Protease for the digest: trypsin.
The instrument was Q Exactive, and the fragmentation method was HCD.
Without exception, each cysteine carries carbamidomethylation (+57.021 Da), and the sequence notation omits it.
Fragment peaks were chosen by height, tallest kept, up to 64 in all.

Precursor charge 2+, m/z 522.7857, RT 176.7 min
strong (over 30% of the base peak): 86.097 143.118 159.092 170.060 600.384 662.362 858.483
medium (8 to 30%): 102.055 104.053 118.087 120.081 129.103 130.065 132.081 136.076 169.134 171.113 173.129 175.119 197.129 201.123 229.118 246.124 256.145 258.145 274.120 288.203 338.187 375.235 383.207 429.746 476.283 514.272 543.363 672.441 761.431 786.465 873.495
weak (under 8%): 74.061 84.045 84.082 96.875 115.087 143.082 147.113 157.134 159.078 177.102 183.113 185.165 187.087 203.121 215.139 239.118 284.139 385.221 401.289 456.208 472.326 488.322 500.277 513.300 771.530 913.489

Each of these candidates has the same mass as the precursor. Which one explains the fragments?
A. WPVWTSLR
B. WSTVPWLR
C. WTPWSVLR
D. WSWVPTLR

Answer A: WPVWTSLR. Totals of matched b and y ions: 10 for A, 5 for B, 4 for C and 5 for D.

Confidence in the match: 99%
Peak annotations:
175.119 y1
288.203 y2
375.235 y3
476.283 y4
662.362 y5
761.431 y6
858.483 y7
429.746 y7^2
284.139 b2
383.207 b3
256.145 a2
514.272 precursor-NH3^2
169.134 int. PV-CO
173.129 int. SL-CO
183.113 int. SL-H2O
197.129 int. PV
201.123 int. SL
74.061 T immonium
86.097 L/I immonium
159.092 W immonium